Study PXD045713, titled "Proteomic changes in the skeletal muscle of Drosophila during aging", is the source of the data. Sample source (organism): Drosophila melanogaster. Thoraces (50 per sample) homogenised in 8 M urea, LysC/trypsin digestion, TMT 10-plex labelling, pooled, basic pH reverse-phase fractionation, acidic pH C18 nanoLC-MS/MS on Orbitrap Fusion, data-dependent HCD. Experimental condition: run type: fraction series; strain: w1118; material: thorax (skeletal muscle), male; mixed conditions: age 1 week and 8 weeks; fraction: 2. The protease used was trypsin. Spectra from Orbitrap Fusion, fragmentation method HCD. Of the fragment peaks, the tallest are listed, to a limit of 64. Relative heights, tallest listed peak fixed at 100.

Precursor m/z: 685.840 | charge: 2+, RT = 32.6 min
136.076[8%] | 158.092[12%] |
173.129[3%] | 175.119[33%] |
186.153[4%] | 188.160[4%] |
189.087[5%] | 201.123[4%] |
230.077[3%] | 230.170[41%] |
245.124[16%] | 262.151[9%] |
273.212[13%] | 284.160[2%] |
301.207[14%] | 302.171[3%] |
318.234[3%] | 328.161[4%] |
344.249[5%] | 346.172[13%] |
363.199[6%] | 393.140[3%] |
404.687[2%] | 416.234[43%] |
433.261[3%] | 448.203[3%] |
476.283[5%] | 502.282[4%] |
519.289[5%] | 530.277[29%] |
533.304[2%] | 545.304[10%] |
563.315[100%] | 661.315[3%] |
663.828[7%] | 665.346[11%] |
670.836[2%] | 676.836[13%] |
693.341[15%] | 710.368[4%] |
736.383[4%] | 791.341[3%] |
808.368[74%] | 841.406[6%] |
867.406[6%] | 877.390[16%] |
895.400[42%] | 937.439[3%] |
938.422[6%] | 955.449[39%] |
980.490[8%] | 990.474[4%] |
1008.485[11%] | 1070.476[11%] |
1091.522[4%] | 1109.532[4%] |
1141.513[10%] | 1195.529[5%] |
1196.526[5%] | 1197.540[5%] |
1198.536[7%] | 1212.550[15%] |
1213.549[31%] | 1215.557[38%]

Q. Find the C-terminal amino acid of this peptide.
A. Arginine (R)

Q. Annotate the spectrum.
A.
175.119 → y1
262.151 → y2
363.199 → y3
476.283 → y4
563.315 → y5
841.406 → y7
955.449 → y8
1070.476 → y9
301.207 → b1
416.234 → b2
530.277 → b3
693.341 → b4
808.368 → b5
895.400 → b6
1008.485 → b7
1109.532 → b8
158.092 → y1-NH3
245.124 → y2-NH3
346.172 → y3-NH3
545.304 → y5-H2O
661.315 → y6-NH3
937.439 → y8-H2O
938.422 → y8-NH3
791.341 → b5-NH3
877.390 → b6-H2O
990.474 → b7-H2O
1091.522 → b8-H2O
273.212 → a1
502.282 → a3
665.346 → a4
867.406 → a6
980.490 → a7
676.836 → precursor-H2O++
173.129 → int SL-CO
189.087 → int TS
201.123 → int SL
230.077 → int DN
284.160 → int SLT-H2O
302.171 → int SLT
393.140 → int DNY
136.076 → immonium Y
230.170 → intact tag

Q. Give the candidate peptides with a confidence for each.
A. [+229.1629]-ADNYDSLTSR (prob. 99%)